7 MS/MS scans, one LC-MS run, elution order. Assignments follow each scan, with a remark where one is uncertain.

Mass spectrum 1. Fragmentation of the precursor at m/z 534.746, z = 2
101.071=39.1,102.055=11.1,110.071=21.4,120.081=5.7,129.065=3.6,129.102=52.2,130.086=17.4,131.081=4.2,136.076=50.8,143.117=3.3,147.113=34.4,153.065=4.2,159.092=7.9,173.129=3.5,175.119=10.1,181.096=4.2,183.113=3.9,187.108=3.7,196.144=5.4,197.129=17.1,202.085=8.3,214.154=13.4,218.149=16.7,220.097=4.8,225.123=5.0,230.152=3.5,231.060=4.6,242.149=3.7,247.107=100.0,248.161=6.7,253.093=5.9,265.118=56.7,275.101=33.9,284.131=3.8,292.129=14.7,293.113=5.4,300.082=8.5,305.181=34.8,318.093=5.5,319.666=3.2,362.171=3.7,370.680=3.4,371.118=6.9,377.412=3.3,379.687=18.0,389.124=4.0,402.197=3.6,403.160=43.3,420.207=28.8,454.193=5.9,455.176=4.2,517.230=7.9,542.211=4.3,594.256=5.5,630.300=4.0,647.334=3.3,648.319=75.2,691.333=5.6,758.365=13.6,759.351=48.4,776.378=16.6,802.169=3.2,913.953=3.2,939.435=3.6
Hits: {"EYQLS[Formyl]DSAK": "highly likely, 90%"}
Matched intensity: 69%
Bond coverage: 7 of 8
Peaks accounted for: 147.11 y1, 218.15 y2, 305.18 y3, 420.21 y4, 648.32 y6, 776.38 y7, 939.44 y8, 293.11 b2, 129.10 y1-H2O, 130.09 y1-NH3, 402.20 y4-H2O, 630.30 y6-H2O, 758.37 y7-H2O, 759.35 y7-NH3, 379.69 y7-H2O++, 275.10 b2-H2O, 403.16 b3-H2O, 517.23 b4-NH3, 102.06 a1, 265.12 a2, 214.15 int QL-CO, 231.06 int S[Formyl]D, 242.15 int QL, 292.13 int YQ, 300.08 int S[Formyl]DS-H2O, 318.09 int S[Formyl]DS, 101.07 immonium Q, 136.08 immonium Y

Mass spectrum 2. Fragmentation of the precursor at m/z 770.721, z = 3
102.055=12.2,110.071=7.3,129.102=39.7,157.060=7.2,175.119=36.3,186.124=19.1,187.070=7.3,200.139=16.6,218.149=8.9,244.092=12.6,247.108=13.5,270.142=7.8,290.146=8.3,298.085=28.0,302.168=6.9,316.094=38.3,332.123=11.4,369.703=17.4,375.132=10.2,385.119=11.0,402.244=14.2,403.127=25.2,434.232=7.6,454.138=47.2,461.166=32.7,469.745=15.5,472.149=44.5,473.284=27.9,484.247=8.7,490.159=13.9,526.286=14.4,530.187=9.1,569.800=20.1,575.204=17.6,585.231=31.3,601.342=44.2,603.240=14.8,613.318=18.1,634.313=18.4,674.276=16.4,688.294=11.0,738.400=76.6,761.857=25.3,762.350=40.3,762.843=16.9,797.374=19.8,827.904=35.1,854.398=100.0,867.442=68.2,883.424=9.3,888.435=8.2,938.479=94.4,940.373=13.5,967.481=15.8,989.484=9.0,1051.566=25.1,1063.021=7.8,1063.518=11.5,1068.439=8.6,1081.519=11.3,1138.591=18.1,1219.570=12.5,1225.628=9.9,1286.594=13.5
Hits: {"GKFTTSDVAAIETDKEGVQN[Deamidated]AK": "less likely, 35%", "GKFTTSDVAAIETDKEGVQ[Deamidated]NAK": "less likely, 10%"}
Peaks accounted for, assuming the first: 218.15 y2, 989.48 y9, 1219.57 y11, 888.44 y17++, 1063.02 y20++, 186.12 b2, 434.23 b4, 129.10 y1-H2O, 200.14 y2-H2O, 102.06 immonium E, 1063.52 y20++ isotope

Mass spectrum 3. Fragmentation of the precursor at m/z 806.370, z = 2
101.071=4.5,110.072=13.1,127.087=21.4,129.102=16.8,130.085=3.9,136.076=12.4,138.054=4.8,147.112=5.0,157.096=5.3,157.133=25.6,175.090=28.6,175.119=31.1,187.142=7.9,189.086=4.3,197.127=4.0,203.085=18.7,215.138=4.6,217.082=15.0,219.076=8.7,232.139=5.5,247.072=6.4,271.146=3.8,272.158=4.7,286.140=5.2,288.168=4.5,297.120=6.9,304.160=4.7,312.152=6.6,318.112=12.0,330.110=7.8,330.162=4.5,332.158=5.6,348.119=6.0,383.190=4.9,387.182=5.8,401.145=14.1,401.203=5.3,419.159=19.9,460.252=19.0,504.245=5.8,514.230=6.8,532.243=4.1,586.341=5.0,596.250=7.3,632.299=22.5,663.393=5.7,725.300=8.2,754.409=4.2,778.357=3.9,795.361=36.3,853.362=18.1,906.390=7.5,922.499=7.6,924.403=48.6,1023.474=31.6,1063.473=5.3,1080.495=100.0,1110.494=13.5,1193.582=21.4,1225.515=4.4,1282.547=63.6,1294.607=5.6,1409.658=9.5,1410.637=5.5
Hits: {"AMDTLGVEYGDK[Formyl]ER": "highly likely, 90%"}
Matched intensity: 63%
Bond coverage: 11 of 13
Peaks accounted for: 175.12 y1, 304.16 y2, 460.25 y3, 632.30 y5, 795.36 y6, 924.40 y7, 1023.47 y8, 1080.50 y9, 1193.58 y10, 1409.66 y12, 203.09 b2, 318.11 b3, 419.16 b4, 532.24 b5, 906.39 y7-H2O, 1063.47 y9-NH3, 401.15 b4-H2O, 514.23 b5-H2O, 175.09 a2, 504.25 a5, 129.10 int GV-CO, 157.10 int GV, 187.14 int TL-CO, 189.09 int DT-CO, 197.13 int TL-H2O, 215.14 int TL, 217.08 int DT, 272.16 int TLG, 286.14 int K[Formyl]E, 136.08 immonium Y

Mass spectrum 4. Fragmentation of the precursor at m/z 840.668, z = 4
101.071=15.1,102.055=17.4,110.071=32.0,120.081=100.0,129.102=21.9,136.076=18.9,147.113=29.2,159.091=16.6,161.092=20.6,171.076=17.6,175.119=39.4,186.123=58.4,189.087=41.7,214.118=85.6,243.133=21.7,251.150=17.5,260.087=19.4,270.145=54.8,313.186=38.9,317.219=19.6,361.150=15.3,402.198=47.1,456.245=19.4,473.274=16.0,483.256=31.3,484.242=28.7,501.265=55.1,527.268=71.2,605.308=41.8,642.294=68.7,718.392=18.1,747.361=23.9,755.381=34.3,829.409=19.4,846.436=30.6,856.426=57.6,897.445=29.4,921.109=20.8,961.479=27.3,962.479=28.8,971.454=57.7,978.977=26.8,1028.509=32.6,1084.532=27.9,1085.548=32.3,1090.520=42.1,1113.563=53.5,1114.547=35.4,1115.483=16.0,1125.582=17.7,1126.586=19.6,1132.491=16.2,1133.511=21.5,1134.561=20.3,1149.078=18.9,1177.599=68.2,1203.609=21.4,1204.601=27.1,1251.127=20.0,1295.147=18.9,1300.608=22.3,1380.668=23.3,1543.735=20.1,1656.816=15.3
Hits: {"TSVNVVGDSFGAGIVYHLS[Formyl]KSELDTIDSQHR": "about even, 60%", "TSVNVVGDSFGAGIVYHLSK[Formyl]SELDTIDSQHR": "less likely, 20%"}
Peaks accounted for, assuming the first: 175.12 y1, 527.27 y4, 642.29 y5, 755.38 y6, 856.43 y7, 971.45 y8, 1084.53 y9, 1300.61 y11, 1543.74 y13, 1656.82 y14, 897.45 y15++, 978.98 y16++, 1028.51 y17++, 1113.56 y19++, 1149.08 y20++, 1177.60 y21++, 1251.13 y22++, 1380.67 y25++, 189.09 b2, 402.20 b4, 501.27 b5, 171.08 b2-H2O, 270.15 b3-H2O, 483.26 b5-H2O, 484.24 b5-NH3, 161.09 a2, 473.27 a5, 186.12 int VN-CO, 214.12 int VN, 243.13 int EL, 251.15 int HL, 260.09 int GDS, 313.19 int VNV, 101.07 immonium Q, 102.06 immonium E, 110.07 immonium H, 120.08 immonium F, 136.08 immonium Y

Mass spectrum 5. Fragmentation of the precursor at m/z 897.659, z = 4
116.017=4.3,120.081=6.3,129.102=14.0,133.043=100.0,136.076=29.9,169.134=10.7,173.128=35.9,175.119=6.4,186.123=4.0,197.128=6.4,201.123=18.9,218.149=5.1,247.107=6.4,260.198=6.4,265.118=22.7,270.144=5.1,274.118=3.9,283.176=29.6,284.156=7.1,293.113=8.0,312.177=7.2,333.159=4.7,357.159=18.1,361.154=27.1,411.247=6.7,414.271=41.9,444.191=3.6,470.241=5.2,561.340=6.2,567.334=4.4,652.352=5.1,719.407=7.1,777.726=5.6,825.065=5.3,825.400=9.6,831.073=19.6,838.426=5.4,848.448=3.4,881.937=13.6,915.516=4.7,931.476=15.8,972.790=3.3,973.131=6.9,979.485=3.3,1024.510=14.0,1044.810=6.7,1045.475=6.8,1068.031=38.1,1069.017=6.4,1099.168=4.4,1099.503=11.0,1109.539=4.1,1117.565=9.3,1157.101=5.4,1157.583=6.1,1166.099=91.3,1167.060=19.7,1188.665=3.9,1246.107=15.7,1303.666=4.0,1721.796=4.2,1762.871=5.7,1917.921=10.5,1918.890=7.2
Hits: {"EYYSEADASHC[Carbamidomethyl]IQQILEAVLHC[Trioxidation]HQM[Oxidation]GVVHR": "less likely, 30%"}
Peaks accounted for: 175.12 y1, 312.18 y2, 411.25 y3, 567.33 y5, 979.49 y8, 972.79 y25+++, 1044.81 y27+++, 1099.17 y28+++, 293.11 b2, 825.40 y7-NH3, 265.12 a2, 133.04 immonium C(cam), 136.08 immonium Y, 973.13 y25+++ isotope, 1099.50 y28+++ isotope

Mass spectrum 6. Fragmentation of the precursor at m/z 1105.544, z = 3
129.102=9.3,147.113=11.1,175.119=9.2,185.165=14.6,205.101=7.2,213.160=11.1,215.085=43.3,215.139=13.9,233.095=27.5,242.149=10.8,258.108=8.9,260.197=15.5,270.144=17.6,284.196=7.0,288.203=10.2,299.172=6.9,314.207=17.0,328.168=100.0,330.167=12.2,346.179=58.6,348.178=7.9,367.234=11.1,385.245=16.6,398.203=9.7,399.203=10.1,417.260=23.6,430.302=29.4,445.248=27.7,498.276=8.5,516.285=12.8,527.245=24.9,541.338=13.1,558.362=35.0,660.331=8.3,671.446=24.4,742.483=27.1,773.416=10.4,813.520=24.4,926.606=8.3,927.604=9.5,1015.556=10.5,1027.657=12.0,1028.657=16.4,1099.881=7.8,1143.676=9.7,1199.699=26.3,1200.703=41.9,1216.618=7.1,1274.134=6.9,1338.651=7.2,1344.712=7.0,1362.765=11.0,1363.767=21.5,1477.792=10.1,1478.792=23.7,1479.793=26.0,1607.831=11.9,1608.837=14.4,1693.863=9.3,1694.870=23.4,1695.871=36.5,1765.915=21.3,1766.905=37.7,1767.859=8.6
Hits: {"[Formyl]-QLQELEDKQNADISAMQDTINKLENELR": "about even, 40%"}
Peaks accounted for: 175.12 y1, 288.20 y2, 660.33 y5, 773.42 y6, 1015.56 y8, 1344.71 y11, 270.14 b2, 398.20 b3, 527.25 b4, 242.15 a2

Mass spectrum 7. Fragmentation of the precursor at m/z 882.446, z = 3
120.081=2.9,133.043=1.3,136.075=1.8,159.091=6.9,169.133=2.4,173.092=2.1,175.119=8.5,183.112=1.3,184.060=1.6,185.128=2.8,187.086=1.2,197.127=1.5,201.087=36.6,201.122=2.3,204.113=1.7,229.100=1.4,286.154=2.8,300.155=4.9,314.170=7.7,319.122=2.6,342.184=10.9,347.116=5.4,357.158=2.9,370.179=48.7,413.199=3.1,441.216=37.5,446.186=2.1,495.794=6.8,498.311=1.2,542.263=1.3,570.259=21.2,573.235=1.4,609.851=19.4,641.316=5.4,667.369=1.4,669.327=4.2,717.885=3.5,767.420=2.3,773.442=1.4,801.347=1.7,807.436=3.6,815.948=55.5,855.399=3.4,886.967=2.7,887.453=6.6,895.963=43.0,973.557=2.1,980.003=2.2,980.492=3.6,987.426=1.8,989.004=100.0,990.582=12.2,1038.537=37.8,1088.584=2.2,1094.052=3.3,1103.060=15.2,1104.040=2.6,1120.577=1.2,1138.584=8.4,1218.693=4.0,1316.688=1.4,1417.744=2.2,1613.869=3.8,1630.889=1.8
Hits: {"C[Pyro-carbamidomethyl]LIAEVWC[Carbamidomethyl]PVTDLDSIQFALRR": "more likely than not, 70%"}
Peaks accounted for: 175.12 y1, 990.58 y8, 495.79 y8++, 1218.69 y10, 609.85 y10++, 667.37 y11++, 717.89 y12++, 767.42 y13++, 1630.89 y14, 815.95 y14++, 895.96 y15++, 989.00 y16++, 1038.54 y17++, 1103.06 y18++, 1138.58 y19++, 370.18 b3, 441.22 b4, 570.26 b5, 669.33 b6, 855.40 b7, 498.31 y4-NH3, 773.44 y6-NH3, 973.56 y8-NH3, 1088.58 y9-NH3, 1316.69 y11-NH3, 1417.74 y12-NH3, 1613.87 y14-NH3, 807.44 y14-NH3++, 887.45 y15-NH3++, 980.00 y16-H2O++, 980.49 y16-NH3++, 1094.05 y18-H2O++, 229.10 a2, 342.18 a3, 542.26 a5, 169.13 int PV-CO, 173.09 int AE-CO, 183.11 int VT-H2O, 185.13 int IA, 197.13 int PV, 201.09 int AE, 201.12 int VT, 286.15 int VW, 300.16 int AEV, 314.17 int IAE, 319.12 int WC[Carbamidomethyl]-CO, 347.12 int WC[Carbamidomethyl], 357.16 int C[Carbamidomethyl]PV, 413.20 int PVTD, 446.19 int VWC[Carbamidomethyl], 641.32 int PVTDLD, 120.08 immonium F, 133.04 immonium C(cam), 159.09 immonium W

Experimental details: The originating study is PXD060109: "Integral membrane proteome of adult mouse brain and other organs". Taxon: Mus musculus. The sample: genotype: wild type; material: forebrain; extract: integral membrane fraction (carbonate-extracted); time: adult. Proteins were cut into peptides with trypsin.